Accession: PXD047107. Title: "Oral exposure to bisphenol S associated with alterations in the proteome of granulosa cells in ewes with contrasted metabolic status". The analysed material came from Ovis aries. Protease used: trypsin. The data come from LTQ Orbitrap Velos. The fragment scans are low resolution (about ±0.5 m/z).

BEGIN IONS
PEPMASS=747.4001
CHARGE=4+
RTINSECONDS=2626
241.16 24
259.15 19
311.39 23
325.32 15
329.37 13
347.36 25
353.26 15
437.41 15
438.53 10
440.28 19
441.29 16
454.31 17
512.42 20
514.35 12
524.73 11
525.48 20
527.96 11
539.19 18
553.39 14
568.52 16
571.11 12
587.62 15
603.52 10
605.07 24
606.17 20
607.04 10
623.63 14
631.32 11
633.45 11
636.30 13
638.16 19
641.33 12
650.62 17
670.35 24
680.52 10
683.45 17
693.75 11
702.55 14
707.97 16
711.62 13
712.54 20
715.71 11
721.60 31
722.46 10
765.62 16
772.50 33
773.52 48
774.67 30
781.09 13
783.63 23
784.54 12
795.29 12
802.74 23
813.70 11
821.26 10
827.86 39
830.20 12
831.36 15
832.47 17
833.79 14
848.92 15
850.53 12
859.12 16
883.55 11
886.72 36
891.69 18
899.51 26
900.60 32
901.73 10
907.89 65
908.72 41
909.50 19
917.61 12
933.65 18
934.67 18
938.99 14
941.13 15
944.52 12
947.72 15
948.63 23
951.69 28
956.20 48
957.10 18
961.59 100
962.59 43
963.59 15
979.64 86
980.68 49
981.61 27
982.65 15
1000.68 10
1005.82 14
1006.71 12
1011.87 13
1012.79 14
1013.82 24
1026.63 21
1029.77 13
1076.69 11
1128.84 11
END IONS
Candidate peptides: {"EEAPSLRPVPPPISGGGYRPRPVTETAR": "confident"}
PTMs: none
Chemical formula: C131H212N40O40
Monoisotopic mass: 2985.5785 Da
Mass error: -2.4 ppm
Share of listed intensity explained: 36%
Cleavages seen: 13 of 27
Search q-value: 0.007
Peak labels: b9-H2O at 961.59, b9 at 979.64, y17++ at 907.89, b9 M+1 at 980.68, y7 at 773.52, y18++ at 956.20, b9-H2O M+1 at 962.59, y25+++ at 886.72, y7 M+1 at 774.67, y3 at 347.36, b2-H2O at 241.16, b7 at 783.63, y15++ at 802.74, y9 at 1026.63, b2 at 259.15, y16++ at 859.12, b11++ at 587.62, b20++ at 1029.77, b7 M+1 at 784.54, b5 at 514.35, b10 at 1076.69